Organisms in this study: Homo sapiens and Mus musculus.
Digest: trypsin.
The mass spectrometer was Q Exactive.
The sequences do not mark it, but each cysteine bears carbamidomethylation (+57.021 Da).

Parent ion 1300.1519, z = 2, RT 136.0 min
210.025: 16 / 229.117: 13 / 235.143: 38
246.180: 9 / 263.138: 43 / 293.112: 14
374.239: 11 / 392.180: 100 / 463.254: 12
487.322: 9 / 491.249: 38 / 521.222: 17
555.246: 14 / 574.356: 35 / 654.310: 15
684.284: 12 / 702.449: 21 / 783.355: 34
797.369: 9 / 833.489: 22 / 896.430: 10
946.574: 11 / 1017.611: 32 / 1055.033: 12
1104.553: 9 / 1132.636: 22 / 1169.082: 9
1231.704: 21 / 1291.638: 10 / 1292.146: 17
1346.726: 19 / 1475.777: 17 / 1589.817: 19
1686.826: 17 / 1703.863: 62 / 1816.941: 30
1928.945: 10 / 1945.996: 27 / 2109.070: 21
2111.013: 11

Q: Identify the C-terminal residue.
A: Lysine, symbol K.

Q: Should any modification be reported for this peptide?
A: No modifications to list.

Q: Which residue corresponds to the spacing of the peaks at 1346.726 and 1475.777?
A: The gap comes to 129.051. The residue that fits is glutamate (E), residue mass 129.043.

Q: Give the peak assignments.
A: internal-VE = 229.117, a2+ = 235.143, y2+ = 246.180, b2+ = 263.138, internal-YE = 293.112, y3+ = 374.239, b3+ = 392.180, a4+ = 463.254, y4+ = 487.322, b4+ = 491.249, internal-EVYE = 521.222, y5+ = 574.356, b5+ = 654.310, y6+ = 702.449, b6+ = 783.355, y7+ = 833.489, b7+ = 896.430, y8+ = 946.574, y9+ = 1017.611, y18++ = 1055.033, y19++ = 1104.553, y10+ = 1132.636, y20++ = 1169.082, y11+ = 1231.704, parent-NH3++ = 1291.638, parent-NH3++ 13C = 1292.146, y12+ = 1346.726, y13+ = 1475.777, y14+ = 1589.817, y15-NH3+ = 1686.826, y15+ = 1703.863, y16+ = 1816.941, y17-NH3+ = 1928.945, y17+ = 1945.996

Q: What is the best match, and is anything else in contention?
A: YVEVYEINNEDVDALMKSLQVK (prob. 0.99)

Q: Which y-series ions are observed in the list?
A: y2, y3, y4, y5, y6, y7, y8, y9, y10, y11, y12, y13, y14, y15, y16, y17, y18, y19 and y20.

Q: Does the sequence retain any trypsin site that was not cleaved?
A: No cut occurred after K17, so the count is 1.